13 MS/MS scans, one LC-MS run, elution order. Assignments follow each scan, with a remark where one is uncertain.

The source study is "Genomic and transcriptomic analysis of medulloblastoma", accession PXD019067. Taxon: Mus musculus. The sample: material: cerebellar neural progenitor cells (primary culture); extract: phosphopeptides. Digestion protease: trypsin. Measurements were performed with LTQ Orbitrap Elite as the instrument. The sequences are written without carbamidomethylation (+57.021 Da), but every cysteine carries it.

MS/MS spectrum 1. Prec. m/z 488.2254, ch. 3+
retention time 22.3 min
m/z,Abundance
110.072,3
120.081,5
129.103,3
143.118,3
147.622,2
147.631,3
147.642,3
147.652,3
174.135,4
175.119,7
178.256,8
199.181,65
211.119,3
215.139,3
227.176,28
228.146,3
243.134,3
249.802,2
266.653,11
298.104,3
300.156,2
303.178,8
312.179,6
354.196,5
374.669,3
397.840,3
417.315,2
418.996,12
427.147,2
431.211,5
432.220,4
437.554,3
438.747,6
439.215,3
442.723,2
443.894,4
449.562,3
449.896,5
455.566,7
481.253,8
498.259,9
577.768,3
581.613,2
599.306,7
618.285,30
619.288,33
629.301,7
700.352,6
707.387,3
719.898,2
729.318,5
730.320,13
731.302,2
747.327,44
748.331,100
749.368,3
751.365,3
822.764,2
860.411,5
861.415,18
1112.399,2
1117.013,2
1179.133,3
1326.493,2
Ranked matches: {"ARPSS[Phospho]PSTTWHR": "70%", "ARPS[Phospho]SPSTTWHR": "15%"}
Too few site-determining ions to place the modification firmly.
What each peak is (top candidate): 175.119 (y1 +R), 312.179 (y2 +H), 498.259 (y3 +W), 599.306 (y4 +T), 300.156 (y4(2+)), 700.352 (y5 +T), 442.723 (y7(2+) +PS), 228.146 (b2 +AR), 211.119 (b2-17), 481.253 (b5-98), 455.566 (precursor-98(3+)), 110.072 (immonium H)

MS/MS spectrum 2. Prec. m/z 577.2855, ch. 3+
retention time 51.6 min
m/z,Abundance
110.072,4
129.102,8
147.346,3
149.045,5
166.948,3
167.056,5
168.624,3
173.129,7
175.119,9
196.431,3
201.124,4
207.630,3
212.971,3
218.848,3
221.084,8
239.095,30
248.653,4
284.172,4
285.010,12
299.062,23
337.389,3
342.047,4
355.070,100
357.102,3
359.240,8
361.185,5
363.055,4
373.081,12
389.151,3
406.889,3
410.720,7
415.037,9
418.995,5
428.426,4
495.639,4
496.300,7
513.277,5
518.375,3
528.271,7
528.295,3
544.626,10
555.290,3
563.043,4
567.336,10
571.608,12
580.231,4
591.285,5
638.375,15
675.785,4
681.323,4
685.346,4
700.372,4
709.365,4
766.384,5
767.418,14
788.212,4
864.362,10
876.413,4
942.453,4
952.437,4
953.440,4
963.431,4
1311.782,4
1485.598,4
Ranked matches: {"TLRDS[Phospho]PNVEAAHLAR": "98%"}
What each peak is: 175.119 (y1 +R), 359.240 (y3 +LA), 496.300 (y4 +H), 248.653 (y4(2+)), 567.336 (y5 +A), 284.172 (y5(2+)), 638.375 (y6 +A), 767.418 (y7 +E), 864.362 (b7), 963.431 (b8 +V), 709.365 (y13-98(2+)), 555.290 (b5-98), 766.384 (b7-98), 544.626 (precursor-98(3+)), 571.608 (precursor-17(3+)), 110.072 (immonium H)

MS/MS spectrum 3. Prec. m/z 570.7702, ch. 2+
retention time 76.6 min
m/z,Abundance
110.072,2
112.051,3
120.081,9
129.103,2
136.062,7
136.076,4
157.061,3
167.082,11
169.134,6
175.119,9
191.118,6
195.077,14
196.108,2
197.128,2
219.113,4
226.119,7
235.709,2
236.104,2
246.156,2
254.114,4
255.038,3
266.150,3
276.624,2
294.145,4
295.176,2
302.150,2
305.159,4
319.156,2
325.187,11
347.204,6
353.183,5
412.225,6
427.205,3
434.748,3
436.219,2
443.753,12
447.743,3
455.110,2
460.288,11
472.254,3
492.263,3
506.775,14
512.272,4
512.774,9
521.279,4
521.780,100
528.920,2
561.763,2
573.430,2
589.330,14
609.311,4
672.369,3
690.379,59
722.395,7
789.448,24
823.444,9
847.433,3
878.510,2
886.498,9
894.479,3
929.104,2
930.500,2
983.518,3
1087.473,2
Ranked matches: {"SS[Phospho]PVTELTAR": "80%", "S[Phospho]SPVTELTAR": "15%"}
Too few site-determining ions to place the modification firmly.
What each peak is (top candidate): 175.119 (y1 +R), 246.156 (y2 +A), 347.204 (y3 +T), 460.288 (y4 +L), 589.330 (y5 +E), 690.379 (y6 +T), 789.448 (y7 +V), 886.498 (y8 +P), 443.753 (y8(2+)), 255.038 (b2 +SS[Phospho]), 672.369 (y6-18), 434.748 (y8-18(2+)), 157.061 (b2-98), 254.114 (b3-98), 353.183 (b4-98), 521.780 (precursor-98(2+)), 561.763 (precursor-18(2+)), 169.134 (int. PV-28), 197.128 (int. PV)

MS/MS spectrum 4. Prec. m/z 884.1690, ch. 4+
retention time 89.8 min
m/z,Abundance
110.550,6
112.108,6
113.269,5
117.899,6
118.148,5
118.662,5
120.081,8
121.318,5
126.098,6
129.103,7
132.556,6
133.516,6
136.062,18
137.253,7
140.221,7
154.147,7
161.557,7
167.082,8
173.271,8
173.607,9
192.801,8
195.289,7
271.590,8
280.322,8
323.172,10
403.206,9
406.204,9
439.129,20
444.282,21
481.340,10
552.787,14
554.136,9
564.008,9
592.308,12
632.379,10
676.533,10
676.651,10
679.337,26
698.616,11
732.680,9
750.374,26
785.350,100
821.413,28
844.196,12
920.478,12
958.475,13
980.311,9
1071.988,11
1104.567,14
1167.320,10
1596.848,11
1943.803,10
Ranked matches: {"TGQPPQPAQSGQQPPRPPAS[Phospho]PDEPSVAASSVGSSR isolated at M+1": "45%", "TGQPPQPAQS[Phospho]GQQPPRPPASPDEPSVAASSVGSSR isolated at M+1": "10%", "anything else": "45%"}
Too few site-determining ions to place the modification firmly.
What each peak is (top candidate): 406.204 (y4), 592.308 (y6 +SV), 679.337 (y7 +S), 750.374 (y8 +A), 821.413 (y9 +A), 920.478 (y10 +V), 1104.567 (y12 +PS), 552.787 (y12(2+)), 323.172 (int. QPP)

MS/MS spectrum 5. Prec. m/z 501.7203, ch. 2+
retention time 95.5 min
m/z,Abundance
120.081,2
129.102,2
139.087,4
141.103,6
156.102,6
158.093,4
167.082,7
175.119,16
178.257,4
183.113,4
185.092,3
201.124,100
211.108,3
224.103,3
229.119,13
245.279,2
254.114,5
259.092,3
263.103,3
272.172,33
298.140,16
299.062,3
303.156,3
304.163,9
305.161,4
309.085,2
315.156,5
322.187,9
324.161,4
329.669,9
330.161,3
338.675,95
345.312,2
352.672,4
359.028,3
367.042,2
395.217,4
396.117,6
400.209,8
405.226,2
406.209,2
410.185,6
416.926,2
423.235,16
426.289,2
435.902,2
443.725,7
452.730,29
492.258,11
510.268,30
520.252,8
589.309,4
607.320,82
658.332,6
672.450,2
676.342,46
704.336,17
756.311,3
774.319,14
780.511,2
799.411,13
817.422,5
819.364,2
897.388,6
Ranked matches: {"DIS[Phospho]PSTFR": "99%"}
What each peak is: 175.119 (y1 +R), 322.187 (y2 +F), 423.235 (y3 +T), 510.268 (y4 +S), 607.320 (y5 +P), 304.163 (y5(2+)), 774.319 (y6 +S[Phospho]), 229.119 (b2 +DI), 396.117 (b3 +S[Phospho]), 158.093 (y1-17), 305.161 (y2-17), 405.226 (y3-18), 406.209 (y3-17), 492.258 (y4-18), 589.309 (y5-18), 676.342 (y6-98), 756.311 (y6-18), 338.675 (y6-98(2+)), 395.217 (y7-98(2+)), 211.108 (b2-18), 298.140 (b3-98), 201.124 (a2), 452.730 (precursor-98(2+)), 167.082 (int. PS-18), 185.092 (int. PS), 120.081 (immonium F)

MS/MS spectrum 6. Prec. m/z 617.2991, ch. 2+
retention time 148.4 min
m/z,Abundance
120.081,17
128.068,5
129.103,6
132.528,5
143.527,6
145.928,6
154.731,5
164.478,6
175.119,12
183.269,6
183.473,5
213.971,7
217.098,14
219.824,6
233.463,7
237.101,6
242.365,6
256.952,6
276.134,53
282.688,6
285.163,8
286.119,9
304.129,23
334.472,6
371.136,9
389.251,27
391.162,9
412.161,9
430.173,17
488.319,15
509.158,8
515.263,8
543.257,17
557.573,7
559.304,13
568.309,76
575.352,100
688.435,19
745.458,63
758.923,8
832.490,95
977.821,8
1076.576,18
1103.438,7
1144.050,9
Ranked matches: {"SS[Phospho]FSGISVLTR": "55%", "S[Phospho]SFSGISVLTR": "45%"}
Too few site-determining ions to place the modification firmly.
What each peak is (top candidate): 175.119 (y1 +R), 389.251 (y3 +LT), 488.319 (y4 +V), 575.352 (y5 +S), 688.435 (y6 +I), 745.458 (y7 +G), 832.490 (y8 +S), 304.129 (b3-98), 391.162 (b4-98), 568.309 (precursor-98(2+)), 120.081 (immonium F)

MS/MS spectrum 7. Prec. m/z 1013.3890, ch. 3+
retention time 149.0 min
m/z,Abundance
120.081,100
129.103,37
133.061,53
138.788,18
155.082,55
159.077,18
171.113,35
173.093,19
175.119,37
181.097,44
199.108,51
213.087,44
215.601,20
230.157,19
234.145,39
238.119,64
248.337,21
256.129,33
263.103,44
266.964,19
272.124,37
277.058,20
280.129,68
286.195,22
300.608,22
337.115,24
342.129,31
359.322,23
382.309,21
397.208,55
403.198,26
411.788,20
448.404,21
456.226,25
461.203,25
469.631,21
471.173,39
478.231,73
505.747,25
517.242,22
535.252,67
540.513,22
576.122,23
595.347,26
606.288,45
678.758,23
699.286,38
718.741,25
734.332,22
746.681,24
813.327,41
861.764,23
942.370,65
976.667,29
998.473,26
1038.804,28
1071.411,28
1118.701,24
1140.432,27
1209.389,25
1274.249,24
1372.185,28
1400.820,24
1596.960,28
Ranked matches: {"VPDEEENEES[Phospho]DTETSTSDSAAEAGPTFN": "30%", "VPDEEENEESDTETSTSDS[Phospho]AAEAGPTFN": "20%", "VPDEEENEESDT[Phospho]ETSTSDSAAEAGPTFN": "10%", "VPDEEENEESDTETSTS[Phospho]DSAAEAGPTFN": "10%", "anything else": "30%"}
Too few site-determining ions to place the modification firmly.
What each peak is (top candidate): 133.061 (y1 +N), 280.129 (y2 +F), 478.231 (y4 +PT), 535.252 (y5 +G), 606.288 (y6 +A), 699.286 (b6), 813.327 (b7 +N), 942.370 (b8 +E), 1071.411 (b9 +E), 263.103 (y2-17), 461.203 (y4-17), 517.242 (y5-18), 1140.432 (b10-98), 238.119 (int. GPT-18), 256.129 (int. GPT), 272.124 (int. AAE), 342.129 (int. PDE), 403.198 (int. GPTF), 471.173 (int. PDEE), 120.081 (immonium F)

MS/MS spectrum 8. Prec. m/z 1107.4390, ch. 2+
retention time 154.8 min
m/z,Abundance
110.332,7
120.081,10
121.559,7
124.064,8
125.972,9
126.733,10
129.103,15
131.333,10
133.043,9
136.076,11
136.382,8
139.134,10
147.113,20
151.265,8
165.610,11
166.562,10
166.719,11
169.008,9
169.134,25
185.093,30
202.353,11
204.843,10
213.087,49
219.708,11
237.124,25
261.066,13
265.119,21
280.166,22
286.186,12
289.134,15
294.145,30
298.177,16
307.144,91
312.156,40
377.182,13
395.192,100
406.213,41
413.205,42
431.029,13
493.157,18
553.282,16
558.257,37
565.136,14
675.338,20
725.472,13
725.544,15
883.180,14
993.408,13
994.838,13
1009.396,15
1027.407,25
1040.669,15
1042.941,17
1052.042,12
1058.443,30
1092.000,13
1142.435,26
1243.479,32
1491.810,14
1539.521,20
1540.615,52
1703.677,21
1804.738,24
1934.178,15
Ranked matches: {"DPVTYVS[Phospho]ETDEDDDFVCK": "90%"}
What each peak is: 147.113 (y1 +K), 307.144 (y2 +C), 406.213 (y3 +V), 553.282 (y4 +F), 1027.407 (y8), 1142.435 (y9 +D), 1243.479 (y10 +T), 1539.521 (y12 +S[Phospho]E), 213.087 (b2 +DP), 312.156 (b3 +V), 413.205 (b4 +T), 675.338 (b6 +YV), 129.103 (y1-18), 289.134 (y2-18), 1009.396 (y8-18), 1540.615 (y13-98), 1703.677 (y14-98), 1804.738 (y15-98), 294.145 (b3-18), 395.192 (b4-18), 558.257 (b5-18), 185.093 (a2), 1058.443 (precursor-98(2+)), 237.124 (int. TY-28), 265.119 (int. TY), 280.166 (int. PVT-18), 298.177 (int. PVT), 493.157 (int. DDDF), 120.081 (immonium F), 133.043 (immonium C(cam)), 136.076 (immonium Y)

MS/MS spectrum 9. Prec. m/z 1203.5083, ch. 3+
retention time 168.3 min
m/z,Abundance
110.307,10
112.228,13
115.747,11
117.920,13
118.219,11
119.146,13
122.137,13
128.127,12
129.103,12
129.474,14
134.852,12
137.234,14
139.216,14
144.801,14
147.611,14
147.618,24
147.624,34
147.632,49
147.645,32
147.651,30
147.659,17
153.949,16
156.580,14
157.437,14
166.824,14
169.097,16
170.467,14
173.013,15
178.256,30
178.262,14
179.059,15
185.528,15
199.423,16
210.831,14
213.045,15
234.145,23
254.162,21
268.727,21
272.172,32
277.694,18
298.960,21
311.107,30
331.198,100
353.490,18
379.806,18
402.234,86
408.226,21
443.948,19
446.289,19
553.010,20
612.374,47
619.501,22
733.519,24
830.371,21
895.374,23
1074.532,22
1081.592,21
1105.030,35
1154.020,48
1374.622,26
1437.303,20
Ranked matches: {"YM[Oxidation]AENPTAGVVQEEEEDNLEYDS[Phospho]DGNPIAPSK isolated at M+1": "55%", "anything else": "45%"}
What each peak is: 234.145 (y2 +SK), 331.198 (y3 +P), 402.234 (y4 +A), 612.374 (y6 +PI), 311.107 (b2 +YM[Oxidation]), 129.103 (y1-18), 1374.622 (y13-98), 830.371 (b8-64)

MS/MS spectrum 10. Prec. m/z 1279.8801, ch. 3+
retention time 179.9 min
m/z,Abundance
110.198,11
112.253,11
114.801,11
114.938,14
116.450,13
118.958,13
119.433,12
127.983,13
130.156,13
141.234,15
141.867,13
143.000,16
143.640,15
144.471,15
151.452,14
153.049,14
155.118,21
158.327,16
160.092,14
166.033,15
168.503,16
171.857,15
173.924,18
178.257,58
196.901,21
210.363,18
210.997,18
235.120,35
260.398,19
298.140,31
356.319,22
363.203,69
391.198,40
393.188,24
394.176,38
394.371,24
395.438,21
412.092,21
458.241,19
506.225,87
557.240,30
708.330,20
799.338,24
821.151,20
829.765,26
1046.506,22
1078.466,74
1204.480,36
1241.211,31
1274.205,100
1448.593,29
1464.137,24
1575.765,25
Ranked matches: {"QPS[Phospho]IDLTDDDQTSSVPHSAISDIMSSDQETYSCK": "25%", "QPSIDLTDDDQTS[Phospho]SVPHSAISDIMSSDQETYSCK": "10%", "QPSIDLTDDDQTSS[Phospho]VPHSAISDIMSSDQETYSCK": "10%", "QPSIDLT[Phospho]DDDQTSSVPHSAISDIMSSDQETYSCK": "10%", "anything else": "45%"}
Too few site-determining ions to place the modification firmly.
What each peak is (top candidate): 394.176 (y3 +SCK), 557.240 (y4 +Y), 1204.480 (y10), 1448.593 (y12 +IM), 1078.466 (y19(2+)), 1274.205 (precursor-17(3+)), 393.188 (int. PHSA)

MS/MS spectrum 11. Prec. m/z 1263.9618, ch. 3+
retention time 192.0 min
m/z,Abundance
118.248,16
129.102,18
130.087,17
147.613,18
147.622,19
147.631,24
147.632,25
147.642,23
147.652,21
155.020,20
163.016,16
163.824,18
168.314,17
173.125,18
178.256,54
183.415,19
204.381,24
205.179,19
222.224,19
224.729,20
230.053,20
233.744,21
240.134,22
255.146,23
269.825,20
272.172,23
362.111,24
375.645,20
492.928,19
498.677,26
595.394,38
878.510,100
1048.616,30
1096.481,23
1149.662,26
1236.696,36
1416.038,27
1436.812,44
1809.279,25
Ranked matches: {"ETGGTYPPSPPPHSS[Phospho]PTPAATVAATVSTAVPGEPLLPR isolated at M+2": "20%", "ETGGTYPPS[Phospho]PPPHSSPTPAATVAATVSTAVPGEPLLPR isolated at M+2": "15%", "ETGGTYPPSPPPHSSPT[Phospho]PAATVAATVSTAVPGEPLLPR isolated at M+2": "10%", "anything else": "55%"}
Too few site-determining ions to place the modification firmly.
What each peak is (top candidate): 272.172 (y2 +PR), 595.394 (y5 +PLL), 878.510 (y8 +PGE), 1048.616 (y10 +AV), 1149.662 (y11 +T), 1236.696 (y12 +S), 1436.812 (y14 +TV), 255.146 (y2-17), 1096.481 (b22-18(2+)), 240.134 (int. PAA)

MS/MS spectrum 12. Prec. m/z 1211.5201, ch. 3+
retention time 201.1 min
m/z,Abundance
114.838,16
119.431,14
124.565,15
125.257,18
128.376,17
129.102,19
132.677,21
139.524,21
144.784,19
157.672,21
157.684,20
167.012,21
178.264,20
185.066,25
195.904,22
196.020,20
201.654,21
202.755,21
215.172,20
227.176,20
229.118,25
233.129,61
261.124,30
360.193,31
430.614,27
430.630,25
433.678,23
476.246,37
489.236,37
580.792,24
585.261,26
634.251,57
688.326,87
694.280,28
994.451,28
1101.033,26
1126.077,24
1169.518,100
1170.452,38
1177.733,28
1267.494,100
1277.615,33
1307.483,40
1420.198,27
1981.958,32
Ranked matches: {"LIPLDEECAM[Oxidation]DETPYVETLEPGGSGGS[Phospho]PDGAGGSK isolated at M+1": "50%", "LIPLDEECAM[Oxidation]DETPYVETLEPGGS[Phospho]GGSPDGAGGSK isolated at M+1": "10%", "anything else": "40%"}
Too few site-determining ions to place the modification firmly.
What each peak is (top candidate): 476.246 (y6), 688.326 (y8 +PD), 1170.452 (y14), 1267.494 (y15 +P), 634.251 (y15(2+)), 227.176 (b2 +LI), 129.102 (y1-18), 1169.518 (y15-98), 585.261 (y15-98(2+)), 360.193 (int. PYV), 489.236 (int. PYVE)

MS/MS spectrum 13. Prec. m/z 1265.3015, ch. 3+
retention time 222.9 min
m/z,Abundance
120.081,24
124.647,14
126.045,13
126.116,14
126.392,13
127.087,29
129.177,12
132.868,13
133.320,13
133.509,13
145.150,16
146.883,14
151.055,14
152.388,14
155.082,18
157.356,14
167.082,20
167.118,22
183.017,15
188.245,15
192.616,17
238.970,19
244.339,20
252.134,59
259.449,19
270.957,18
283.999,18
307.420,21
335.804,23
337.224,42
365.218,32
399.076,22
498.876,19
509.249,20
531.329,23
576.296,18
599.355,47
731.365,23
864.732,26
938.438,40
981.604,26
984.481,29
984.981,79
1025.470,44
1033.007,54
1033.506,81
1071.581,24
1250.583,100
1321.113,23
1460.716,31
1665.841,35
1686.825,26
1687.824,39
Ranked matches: {"GPPLPPPPPLPQSLTAS[Phospho]PPPSPEPLPQSPLETCYR isolated at M+2": "55%", "GPPLPPPPPLPQS[Phospho]LTASPPPSPEPLPQSPLETCYR isolated at M+2": "25%", "GPPLPPPPPLPQSLT[Phospho]ASPPPSPEPLPQSPLETCYR isolated at M+2": "10%"}
Too few site-determining ions to place the modification firmly.
What each peak is (top candidate): 938.438 (y7), 1025.470 (y8 +S), 1250.583 (y10 +PQ), 1460.716 (y12 +PL), 1686.825 (y14 +PE), 984.481 (y17(2+) +PPS), 1033.007 (y18(2+) +P), 155.082 (b2 +GP), 252.134 (b3 +P), 365.218 (b4 +L), 127.087 (a2), 337.224 (a4), 599.355 (int. PPLPPP), 984.981 (y17(2+) M+1), 1033.506 (y18(2+) M+1), 1687.824 (y14 M+1)